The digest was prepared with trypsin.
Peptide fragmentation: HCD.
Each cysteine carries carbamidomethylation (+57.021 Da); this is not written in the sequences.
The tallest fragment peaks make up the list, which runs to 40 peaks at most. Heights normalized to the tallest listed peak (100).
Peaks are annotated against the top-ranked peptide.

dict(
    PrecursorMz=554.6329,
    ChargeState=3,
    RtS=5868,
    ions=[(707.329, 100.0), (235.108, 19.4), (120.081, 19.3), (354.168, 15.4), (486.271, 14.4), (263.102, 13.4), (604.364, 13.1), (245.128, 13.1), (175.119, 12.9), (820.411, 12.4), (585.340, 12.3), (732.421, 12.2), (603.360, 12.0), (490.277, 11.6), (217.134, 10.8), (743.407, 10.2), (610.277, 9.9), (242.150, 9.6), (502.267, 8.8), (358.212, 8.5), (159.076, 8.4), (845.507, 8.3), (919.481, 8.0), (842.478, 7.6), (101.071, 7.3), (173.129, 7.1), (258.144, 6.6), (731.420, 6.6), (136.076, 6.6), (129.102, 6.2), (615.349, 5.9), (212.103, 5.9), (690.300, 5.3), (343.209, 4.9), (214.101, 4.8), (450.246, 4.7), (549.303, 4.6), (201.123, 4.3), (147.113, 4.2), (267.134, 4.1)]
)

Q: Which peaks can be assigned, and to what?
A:
707.329  y5
120.081  imm(F)
354.168  y5++
486.271  internal PFLQ
245.128  internal PF
175.119  y1
820.411  y6
585.340  internal PFLQV
217.134  internal PF-CO
743.407  b7
610.277  y4
242.150  internal LQ
502.267  b5
358.212  internal PFL
159.076  b2
919.481  y7
842.478  b8
101.071  imm(Q)
258.144  b3
615.349  b6
690.300  y5-NH3
450.246  y3

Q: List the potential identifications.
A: {"TGVPFLQVIPCFQR": 0.99}

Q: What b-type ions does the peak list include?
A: b2, b3, b5, b6, b7 and b8.